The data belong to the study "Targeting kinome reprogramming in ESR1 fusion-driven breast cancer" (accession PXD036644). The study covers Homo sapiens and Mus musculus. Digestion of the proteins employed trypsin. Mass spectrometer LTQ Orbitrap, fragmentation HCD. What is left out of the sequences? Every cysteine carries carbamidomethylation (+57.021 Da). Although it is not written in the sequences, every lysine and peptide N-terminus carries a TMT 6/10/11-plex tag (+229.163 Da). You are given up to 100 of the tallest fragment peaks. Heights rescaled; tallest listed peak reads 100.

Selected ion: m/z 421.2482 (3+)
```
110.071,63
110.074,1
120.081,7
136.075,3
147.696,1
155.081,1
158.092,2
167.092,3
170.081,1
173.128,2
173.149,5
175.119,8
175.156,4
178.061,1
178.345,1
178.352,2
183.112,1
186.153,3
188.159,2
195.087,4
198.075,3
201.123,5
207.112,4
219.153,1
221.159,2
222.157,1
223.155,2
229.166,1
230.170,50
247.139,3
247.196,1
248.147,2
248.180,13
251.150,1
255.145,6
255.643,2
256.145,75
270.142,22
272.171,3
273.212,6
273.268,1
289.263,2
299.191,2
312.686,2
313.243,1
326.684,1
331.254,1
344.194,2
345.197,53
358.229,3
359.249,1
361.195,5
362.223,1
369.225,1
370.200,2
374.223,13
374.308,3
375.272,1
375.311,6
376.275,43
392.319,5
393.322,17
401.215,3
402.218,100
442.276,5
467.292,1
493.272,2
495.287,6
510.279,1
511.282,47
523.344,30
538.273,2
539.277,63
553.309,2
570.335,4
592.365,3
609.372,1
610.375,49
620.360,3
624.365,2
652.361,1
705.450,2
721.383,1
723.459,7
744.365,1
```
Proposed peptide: N(+0.98)GHLSFK [0.99]
Mods: deamidation on N1; Chemical formula: C52[13C]8H94N12[15N]2O15; Calculated monoisotopic mass: 1260.7232 Da; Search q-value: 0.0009; Protein: Glucosamine-6-phosphate deaminase 2 (GNPDA2, Q8TDQ7); Protein positions: 58-64
Peak labels: imm H = 110.071, imm F = 120.081, internal GH-CO = 167.092, internal LS-CO = 173.128, internal LS-H2O = 183.112, internal GH = 195.087, internal LS = 201.123, internal HL-CO = 223.155, cleaved tag = 230.170, internal HL = 251.150, b3(2+) = 270.142, b4(2+) = 326.684, b1 = 345.197, y1-NH3 = 359.249, b5-H2O(2+) = 361.195, b5(2+) = 370.200, a2 = 374.223, y1 = 376.275, b2 = 402.218, a3 = 511.282, y2 = 523.344, b3 = 539.277, y3-H2O = 592.365, y3 = 610.375, a4 = 624.365, b4 = 652.361, y4-H2O = 705.450, b5-H2O = 721.383, y4 = 723.459